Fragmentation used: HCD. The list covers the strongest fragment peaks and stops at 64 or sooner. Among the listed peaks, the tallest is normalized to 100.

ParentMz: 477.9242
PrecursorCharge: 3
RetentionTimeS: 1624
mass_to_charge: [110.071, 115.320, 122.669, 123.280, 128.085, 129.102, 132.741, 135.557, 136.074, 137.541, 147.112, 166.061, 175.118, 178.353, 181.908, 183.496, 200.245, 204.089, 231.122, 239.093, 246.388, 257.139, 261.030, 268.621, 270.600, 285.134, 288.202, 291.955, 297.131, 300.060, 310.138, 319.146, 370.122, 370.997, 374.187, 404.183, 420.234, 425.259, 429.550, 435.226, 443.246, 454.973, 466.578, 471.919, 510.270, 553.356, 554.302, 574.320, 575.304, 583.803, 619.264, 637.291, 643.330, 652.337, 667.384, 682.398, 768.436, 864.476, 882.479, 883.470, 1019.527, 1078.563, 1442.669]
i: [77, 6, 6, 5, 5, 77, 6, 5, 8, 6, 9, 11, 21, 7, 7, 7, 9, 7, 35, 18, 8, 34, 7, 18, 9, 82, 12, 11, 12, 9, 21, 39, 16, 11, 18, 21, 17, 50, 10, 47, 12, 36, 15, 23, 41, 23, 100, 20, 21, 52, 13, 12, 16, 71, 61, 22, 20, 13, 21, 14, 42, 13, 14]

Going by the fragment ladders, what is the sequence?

With a charge of 3+, the precursor at m/z 477.9242 amounts to 1430.751 Da as a neutral molecule.

y ladder, read from the C-terminal end, beginning with water plus a proton (19.018):
y1 175.118: +156.100 = R
y2 288.202: +113.084 = L/I
y3 425.259: +137.057 = H
y4 554.302: +129.043 = E
y5 667.384: +113.082 = L/I
y6 768.436: +101.052 = T
y7 882.479: +114.043 = N
y8 1019.527: +137.048 = H
How far from the last y ion to MH+? 412.23 = a gap (residues unknown)

Result: <gap 412.23>HNTLEHLR, incomplete where a mass is shown. Any L could be I.

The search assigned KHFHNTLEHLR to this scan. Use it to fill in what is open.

412.23 Da is KHF, whose residues add up to 412.222.
Peptide mass: 1430.753 Da (calculated).

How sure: almost certain, 99%
Fragment annotation: 554.30 is y4, 285.13 is int(HF), 110.07 is imm H, 652.34 is y10++, 667.38 is y5, 583.80 is y9++, 425.26 is y3, 435.23 is y10+++, 1019.53 is y8, 510.27 is y8++, 257.14 is int(HF-CO), 471.92 is precursor-H2O+++, 175.12 is y1, 882.48 is y7, 768.44 is y6, 374.19 is b6-H2O++, 643.33 is y10-H2O++, 864.48 is y7-H2O, 288.20 is y2